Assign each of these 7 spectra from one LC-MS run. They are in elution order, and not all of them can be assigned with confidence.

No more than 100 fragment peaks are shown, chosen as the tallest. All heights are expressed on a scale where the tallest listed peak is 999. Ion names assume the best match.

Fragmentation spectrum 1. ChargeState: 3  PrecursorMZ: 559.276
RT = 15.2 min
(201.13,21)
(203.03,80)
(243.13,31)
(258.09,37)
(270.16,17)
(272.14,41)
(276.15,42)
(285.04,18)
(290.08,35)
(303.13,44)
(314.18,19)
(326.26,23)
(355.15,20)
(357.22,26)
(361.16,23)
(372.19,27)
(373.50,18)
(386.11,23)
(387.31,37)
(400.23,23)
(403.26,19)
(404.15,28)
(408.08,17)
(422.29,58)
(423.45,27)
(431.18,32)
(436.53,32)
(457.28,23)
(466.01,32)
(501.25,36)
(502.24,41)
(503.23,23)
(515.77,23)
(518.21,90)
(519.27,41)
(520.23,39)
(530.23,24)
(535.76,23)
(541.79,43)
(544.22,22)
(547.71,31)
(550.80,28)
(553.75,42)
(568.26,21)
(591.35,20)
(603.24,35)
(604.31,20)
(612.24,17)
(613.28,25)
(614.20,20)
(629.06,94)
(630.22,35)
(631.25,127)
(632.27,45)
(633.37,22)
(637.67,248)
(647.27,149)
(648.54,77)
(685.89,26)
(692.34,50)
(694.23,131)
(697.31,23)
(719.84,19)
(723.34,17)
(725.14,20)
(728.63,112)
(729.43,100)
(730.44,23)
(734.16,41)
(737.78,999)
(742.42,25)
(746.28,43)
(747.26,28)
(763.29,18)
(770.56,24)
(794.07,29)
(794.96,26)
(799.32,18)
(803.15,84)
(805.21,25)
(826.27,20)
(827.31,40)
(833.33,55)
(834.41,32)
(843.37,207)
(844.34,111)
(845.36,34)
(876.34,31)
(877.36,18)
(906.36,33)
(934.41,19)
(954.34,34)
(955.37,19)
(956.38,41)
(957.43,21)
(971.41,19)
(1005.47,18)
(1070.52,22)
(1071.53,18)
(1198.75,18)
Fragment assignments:
b2	203.03
y2-H2O	258.09
y2	276.15
b3	290.08
y3	404.15
y7++	422.29
y4	518.21
y4 iso1	519.27
y10++	637.67
y5	647.27
y11++	694.23
y12-H2O++ or y12-NH3++	728.63
y12++	737.78
y6	746.28
y13++	803.15
b7	833.33
b7 iso1	834.41
y7	843.37
y7 iso1	844.34
y8	971.41
Likeliest peptide: AMSLC[Carbamidomethyl]K[Methyl]QPVENQEK (confidence 0.90)
Mods: carbamidomethylation on C5 and methylation on K6; Taxon: Homo sapiens

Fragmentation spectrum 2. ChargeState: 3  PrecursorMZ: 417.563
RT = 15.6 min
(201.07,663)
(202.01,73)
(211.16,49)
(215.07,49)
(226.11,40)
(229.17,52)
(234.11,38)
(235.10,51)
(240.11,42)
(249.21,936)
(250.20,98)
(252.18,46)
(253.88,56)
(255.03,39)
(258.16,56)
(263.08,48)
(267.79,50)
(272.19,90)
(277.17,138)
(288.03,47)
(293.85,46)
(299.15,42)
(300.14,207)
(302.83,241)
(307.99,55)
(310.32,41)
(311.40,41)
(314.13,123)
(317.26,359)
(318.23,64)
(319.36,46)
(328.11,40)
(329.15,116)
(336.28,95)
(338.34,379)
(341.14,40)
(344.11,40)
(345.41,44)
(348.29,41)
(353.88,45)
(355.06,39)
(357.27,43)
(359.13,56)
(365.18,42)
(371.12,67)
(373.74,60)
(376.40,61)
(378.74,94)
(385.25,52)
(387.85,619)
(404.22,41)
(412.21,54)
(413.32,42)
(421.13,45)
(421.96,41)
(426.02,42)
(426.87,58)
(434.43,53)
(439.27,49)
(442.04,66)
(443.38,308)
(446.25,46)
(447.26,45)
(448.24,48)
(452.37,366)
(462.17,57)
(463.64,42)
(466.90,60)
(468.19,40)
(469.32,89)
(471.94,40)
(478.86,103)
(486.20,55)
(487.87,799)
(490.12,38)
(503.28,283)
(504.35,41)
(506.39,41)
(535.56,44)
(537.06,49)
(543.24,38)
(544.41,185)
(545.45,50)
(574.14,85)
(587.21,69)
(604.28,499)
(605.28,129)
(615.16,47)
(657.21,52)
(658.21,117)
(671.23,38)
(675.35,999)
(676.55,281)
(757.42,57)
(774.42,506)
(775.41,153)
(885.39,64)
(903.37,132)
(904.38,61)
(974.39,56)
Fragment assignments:
a2	249.21
b2	277.17
y2-NH3	300.14
y5++	302.83
y2	317.26
y6-H2O++	329.15
y6++	338.34
y7-H2O++	378.74
y7++	387.85
y8-H2O++	443.38
y3	446.25
y8++	452.37
y9-H2O++	478.86
y9++	487.87
y4	503.28
y4 iso1	504.35
y10++	544.41
y5	604.28
y5 iso1	605.28
y6	675.35
y6 iso1	676.55
y7	774.42
y7 iso1	775.41
y8	903.37
y8 iso1	904.38
Likeliest peptide: YLAEVATGEK[Methyl]R (confidence 0.90)
Mods: methylation on K10; Taxon: Homo sapiens

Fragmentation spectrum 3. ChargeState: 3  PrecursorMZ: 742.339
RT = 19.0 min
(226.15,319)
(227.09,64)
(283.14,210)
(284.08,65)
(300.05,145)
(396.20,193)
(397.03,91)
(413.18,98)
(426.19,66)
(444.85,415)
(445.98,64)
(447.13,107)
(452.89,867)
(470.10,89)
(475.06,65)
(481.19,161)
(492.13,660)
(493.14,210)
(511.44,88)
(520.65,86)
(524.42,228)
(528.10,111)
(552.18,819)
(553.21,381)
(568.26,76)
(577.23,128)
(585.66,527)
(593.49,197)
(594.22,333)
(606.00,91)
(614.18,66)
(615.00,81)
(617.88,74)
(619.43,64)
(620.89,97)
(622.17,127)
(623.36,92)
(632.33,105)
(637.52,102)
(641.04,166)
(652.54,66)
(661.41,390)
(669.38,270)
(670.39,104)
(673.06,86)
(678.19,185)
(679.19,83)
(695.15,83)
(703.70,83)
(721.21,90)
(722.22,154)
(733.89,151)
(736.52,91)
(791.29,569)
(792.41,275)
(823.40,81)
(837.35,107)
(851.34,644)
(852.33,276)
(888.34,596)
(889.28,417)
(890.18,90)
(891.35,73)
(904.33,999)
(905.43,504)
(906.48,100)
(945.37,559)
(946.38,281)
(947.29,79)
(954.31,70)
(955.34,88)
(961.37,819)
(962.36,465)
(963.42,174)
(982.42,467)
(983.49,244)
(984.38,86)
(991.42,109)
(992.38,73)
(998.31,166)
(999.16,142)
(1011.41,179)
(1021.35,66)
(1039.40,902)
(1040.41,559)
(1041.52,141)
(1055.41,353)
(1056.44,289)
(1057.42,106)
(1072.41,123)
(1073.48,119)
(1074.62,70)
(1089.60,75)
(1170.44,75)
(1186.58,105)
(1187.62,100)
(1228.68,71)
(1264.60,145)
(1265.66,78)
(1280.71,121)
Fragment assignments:
a3	283.14
a4 or y7++	396.20
b9++	426.19
y8++	444.85
b5	481.19
y4	492.13
y4 iso1	493.14
b11++	520.65
b6	552.18
b6 iso1	553.21
b12++	577.23
y11++	594.22
y12++	622.17
b13++	641.04
b14++	669.38
y6	678.19
y6 iso1	679.19
b8	722.22
p-H2O+++	736.52
y7	791.29
y7 iso1	792.41
y16++	837.35
b9	851.34
b9 iso1	852.33
y8	888.34
y8 iso1	889.28
y9	945.37
y9 iso1	946.38
a10	954.31
b10	982.42
b10 iso1	983.49
b11-H2O	1021.35
b11	1039.40
b11 iso1	1040.41
y10	1073.48
y10 iso1	1074.62
y11	1186.58
Likeliest peptide: RGPP[Oxidation]GAP[Oxidation]GEMGP[Oxidation]QGPP[Oxidation]GEP[Oxidation]GFR (confidence 0.55); or RGPP[Oxidation]GAP[Oxidation]GEM[Oxidation]GPQGPP[Oxidation]GEP[Oxidation]GFR (confidence 0.10)

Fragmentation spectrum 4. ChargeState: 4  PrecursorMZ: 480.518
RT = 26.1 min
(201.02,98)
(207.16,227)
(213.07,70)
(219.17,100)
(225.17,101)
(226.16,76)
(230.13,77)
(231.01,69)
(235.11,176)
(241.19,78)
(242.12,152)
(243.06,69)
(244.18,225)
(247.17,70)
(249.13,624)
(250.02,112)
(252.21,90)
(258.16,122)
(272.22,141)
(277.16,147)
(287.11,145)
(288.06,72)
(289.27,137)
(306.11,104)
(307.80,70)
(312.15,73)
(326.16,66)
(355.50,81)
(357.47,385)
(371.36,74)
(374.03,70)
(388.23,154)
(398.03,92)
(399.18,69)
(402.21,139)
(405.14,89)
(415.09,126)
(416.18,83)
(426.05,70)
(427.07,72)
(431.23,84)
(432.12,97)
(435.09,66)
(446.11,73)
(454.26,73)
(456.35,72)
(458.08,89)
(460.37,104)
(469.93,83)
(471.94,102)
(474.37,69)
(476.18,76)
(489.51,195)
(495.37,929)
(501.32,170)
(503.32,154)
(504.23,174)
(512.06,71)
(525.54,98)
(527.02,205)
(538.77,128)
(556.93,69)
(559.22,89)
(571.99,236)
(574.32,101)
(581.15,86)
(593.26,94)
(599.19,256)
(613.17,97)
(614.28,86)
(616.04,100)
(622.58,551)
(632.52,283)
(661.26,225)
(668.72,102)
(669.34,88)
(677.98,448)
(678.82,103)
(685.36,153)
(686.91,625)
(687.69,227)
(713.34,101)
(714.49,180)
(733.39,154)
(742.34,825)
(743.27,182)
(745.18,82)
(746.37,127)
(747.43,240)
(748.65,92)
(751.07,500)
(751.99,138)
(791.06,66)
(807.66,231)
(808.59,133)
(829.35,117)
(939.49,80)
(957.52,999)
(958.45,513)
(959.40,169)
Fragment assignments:
y2	289.27
b3	306.11
y3	402.21
p-H2O++++	476.18
y4	503.32
y10++	571.99
y11++	622.58
y5	632.52
y12++	686.91
y6	747.43
y13++	751.07
y8	957.52
y8 iso1	958.45
Likeliest peptide: AAYLQETGKPLDETLK[Methyl]K (confidence 0.80); or AAYLQETGKPLDETLKK[Methyl] (confidence 0.05)
Taxon: Homo sapiens

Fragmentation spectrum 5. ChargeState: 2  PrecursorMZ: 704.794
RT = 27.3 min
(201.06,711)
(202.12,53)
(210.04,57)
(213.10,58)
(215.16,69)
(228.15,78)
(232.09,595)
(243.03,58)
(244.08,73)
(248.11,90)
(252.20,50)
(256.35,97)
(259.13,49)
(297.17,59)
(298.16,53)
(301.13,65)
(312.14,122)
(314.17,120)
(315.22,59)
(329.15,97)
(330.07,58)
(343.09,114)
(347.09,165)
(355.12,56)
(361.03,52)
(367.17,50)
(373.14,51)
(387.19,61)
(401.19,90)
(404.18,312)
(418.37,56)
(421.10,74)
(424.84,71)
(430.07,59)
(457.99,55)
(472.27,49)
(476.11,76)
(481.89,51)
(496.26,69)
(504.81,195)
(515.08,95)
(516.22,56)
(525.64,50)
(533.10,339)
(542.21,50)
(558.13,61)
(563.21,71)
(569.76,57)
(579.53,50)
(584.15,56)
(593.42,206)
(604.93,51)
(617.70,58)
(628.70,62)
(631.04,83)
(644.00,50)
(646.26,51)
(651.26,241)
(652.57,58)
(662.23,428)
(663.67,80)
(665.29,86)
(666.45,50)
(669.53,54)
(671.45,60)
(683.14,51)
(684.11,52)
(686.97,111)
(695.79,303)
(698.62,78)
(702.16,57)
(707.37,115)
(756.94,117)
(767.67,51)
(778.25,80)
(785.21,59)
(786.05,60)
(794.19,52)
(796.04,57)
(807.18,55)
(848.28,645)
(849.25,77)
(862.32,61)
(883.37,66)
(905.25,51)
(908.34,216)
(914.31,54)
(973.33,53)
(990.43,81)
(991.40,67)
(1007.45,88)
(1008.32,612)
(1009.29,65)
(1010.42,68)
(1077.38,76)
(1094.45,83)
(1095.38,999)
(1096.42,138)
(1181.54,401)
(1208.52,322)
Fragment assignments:
b2	201.06
y2-NH3	215.16
y2	232.09
b3	314.17
y3-H2O	329.15
y3	347.09
a4	373.14
y4-NH3	387.19
b4	401.19
y4	404.18
y8++	504.81
y5	533.10
y6	662.23
p-H2O++	695.79
y7	848.28
y7 iso1	849.25
y8-H2O	990.43
y8	1008.32
y8 iso1	1009.29
y9-H2O	1077.38
y9	1095.38
y9 iso1	1096.42
y10	1208.52
Likeliest peptide: AELSC[Carbamidomethyl]WEEGN[Deamidated]GR (confidence 0.99)
Mods: carbamidomethylation on C5 and deamidation on N10; Taxon: Homo sapiens

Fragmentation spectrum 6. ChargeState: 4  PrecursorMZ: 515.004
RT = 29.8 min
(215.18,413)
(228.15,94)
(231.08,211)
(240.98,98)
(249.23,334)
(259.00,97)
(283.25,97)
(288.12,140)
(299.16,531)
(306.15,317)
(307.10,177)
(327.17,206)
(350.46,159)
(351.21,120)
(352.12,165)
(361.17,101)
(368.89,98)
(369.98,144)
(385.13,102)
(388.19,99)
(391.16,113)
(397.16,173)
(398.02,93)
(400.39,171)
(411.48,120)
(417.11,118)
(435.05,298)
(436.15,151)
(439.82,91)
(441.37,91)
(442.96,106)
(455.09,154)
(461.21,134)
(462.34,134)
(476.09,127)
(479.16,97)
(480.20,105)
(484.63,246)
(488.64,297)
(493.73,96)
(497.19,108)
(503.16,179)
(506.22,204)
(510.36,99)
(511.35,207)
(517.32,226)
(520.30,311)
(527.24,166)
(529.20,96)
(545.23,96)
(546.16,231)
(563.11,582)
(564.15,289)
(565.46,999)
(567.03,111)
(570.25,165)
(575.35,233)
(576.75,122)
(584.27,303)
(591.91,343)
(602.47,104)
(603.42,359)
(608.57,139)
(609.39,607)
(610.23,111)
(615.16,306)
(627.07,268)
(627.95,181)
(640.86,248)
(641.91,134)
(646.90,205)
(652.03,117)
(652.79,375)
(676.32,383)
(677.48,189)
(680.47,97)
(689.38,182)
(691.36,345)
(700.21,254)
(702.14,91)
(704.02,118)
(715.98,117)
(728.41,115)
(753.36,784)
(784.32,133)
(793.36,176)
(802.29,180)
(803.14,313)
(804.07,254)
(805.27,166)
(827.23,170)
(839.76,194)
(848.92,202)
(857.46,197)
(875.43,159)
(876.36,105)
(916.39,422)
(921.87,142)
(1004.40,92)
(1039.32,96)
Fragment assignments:
b2	215.18
y2	306.15
y3	435.05
b9++	527.24
y4	563.11
y4 iso1	564.15
b10++	591.91
y15+++	615.16
y16+++	652.79
y5	676.32
y5 iso1	677.48
b12++	691.36
y12++	728.41
y14++ or y7-H2O	857.46
y7	875.43
b8	916.39
y15++	921.87
y8	1004.40
Likeliest peptide: TLEEEAK[Methyl]THEAQIQEMR (confidence 0.80); or TLEEEAKTHE[Methyl]AQIQEMR (confidence 0.05)
Taxon: Homo sapiens

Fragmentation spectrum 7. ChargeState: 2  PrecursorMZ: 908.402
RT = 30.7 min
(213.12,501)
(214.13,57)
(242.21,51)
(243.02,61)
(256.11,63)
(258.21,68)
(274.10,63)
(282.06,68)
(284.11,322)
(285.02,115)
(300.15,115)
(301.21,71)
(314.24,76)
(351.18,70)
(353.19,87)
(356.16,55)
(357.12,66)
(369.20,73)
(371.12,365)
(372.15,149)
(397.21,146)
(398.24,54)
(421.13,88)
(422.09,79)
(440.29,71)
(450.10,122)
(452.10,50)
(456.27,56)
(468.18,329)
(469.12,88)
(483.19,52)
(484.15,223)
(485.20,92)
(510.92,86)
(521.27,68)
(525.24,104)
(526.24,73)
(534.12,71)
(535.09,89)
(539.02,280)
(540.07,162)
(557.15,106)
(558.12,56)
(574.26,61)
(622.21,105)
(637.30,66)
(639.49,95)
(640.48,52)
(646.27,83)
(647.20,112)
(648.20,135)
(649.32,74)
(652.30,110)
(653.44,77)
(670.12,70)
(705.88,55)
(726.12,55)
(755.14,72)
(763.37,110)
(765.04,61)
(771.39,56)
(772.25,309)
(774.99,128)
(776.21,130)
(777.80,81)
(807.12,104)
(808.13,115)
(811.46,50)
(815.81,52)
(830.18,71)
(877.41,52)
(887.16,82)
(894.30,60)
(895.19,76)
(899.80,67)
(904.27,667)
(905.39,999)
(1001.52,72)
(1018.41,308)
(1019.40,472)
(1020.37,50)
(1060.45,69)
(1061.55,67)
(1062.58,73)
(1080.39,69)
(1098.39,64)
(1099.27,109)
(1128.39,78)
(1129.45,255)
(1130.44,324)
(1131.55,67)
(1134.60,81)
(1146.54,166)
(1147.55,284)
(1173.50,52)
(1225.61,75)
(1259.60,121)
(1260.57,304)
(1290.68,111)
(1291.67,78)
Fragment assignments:
y2	213.12
b3-H2O	256.11
b3	274.10
y3	314.24
b4-H2O or y4-H2O	353.19
y4 or b4	371.12
b5-H2O	468.18
b5-H2O iso1	469.12
y5	484.15
y5 iso1	485.20
b6	557.15
y6	647.20
b7-H2O	652.30
y14++	772.25
b9-H2O	894.30
y8	904.27
y9	1018.41
y10-H2O	1128.39
y10-NH3	1129.45
y10	1146.54
y11	1259.60
Likeliest peptide: EGSPDALQNPC[Carbamidomethyl]YIGTHG (confidence 0.99)
Mods: carbamidomethylation on C11; Taxon: Homo sapiens

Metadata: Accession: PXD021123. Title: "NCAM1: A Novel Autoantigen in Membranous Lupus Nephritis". Derived from Homo sapiens. The protease here was trypsin. Spectra from Orbitrap Fusion Lumos, fragmentation method HCD. Fragment m/z values are accurate only to about 0.5.